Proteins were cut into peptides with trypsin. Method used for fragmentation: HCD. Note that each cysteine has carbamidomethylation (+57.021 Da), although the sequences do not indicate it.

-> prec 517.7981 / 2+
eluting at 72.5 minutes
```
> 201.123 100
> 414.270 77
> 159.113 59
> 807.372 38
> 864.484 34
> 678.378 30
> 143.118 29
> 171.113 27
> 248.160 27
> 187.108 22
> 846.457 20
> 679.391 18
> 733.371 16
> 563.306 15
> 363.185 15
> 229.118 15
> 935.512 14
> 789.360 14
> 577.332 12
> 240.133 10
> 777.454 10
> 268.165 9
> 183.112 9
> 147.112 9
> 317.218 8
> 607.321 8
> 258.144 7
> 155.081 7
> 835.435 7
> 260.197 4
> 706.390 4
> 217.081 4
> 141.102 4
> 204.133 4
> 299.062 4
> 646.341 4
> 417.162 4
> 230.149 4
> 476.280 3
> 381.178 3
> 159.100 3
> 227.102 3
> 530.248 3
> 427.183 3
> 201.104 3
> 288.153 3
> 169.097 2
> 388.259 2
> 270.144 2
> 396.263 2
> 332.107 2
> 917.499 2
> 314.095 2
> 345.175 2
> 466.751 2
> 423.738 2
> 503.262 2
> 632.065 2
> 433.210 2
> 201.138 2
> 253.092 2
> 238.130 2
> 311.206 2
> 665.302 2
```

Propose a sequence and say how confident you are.
VASVTYPGLK, 99%

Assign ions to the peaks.
ion	m/z
a2	143.118
y1	147.112
b2	171.113
a3	230.149
b3-H2O	240.133
b3	258.144
y2	260.197
int. PGL	268.165
int. SVT-H2O	270.144
int. SVT	288.153
y3	317.218
y4-H2O	396.263
y4	414.270
y8-H2O²⁺	423.738
y5	577.332
y6	678.378
y7	777.454
y8	864.484
y9-H2O	917.499
y9	935.512